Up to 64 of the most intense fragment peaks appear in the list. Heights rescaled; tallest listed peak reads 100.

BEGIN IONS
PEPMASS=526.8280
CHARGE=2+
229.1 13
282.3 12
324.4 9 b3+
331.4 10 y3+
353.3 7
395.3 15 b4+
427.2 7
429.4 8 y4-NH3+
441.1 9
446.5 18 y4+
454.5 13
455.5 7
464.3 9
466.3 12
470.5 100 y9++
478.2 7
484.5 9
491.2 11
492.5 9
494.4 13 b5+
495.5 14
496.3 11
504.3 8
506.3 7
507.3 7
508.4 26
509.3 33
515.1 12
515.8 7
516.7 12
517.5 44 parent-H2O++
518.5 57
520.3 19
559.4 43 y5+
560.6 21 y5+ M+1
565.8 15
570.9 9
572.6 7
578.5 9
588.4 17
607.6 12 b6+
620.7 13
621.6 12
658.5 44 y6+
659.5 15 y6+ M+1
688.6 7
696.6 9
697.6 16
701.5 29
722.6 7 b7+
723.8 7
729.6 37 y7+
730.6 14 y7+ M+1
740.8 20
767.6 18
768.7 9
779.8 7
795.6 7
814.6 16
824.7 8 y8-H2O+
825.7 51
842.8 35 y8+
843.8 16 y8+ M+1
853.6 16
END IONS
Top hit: LPLAVLDVGR
Estimated confidence: 0.99
Formula: C48H85N13O13 | Intensity explained: 42% | Bonds covered: 7 of 9 | Measured neutral mass: 1051.641 Da | Residues whose order the peaks leave open: V8-R10

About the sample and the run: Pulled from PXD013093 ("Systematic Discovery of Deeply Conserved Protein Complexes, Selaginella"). Sample source (organism): Selaginella moellendorffii. Native extract in Tris/NaCl/NP40 buffer; SEC or triple-column ion exchange (PolyWax, PolyWax, PolyCAT) HPLC fractionation; SP3 or ultrafiltration buffer exchange, reduction/alkylation, trypsin digest, C18 desalting; 75 min data-dependent LC-MS/MS on Orbitrap Fusion/Lumos. Conditions of this sample: run type: fraction series; material: green tissue; extract: native protein extract, size exclusion chromatography; fraction: SEC fraction 05. Digestion: trypsin. Instrument = Orbitrap Fusion Lumos. Fragments were measured at unit resolution, so match them within 0.5 m/z.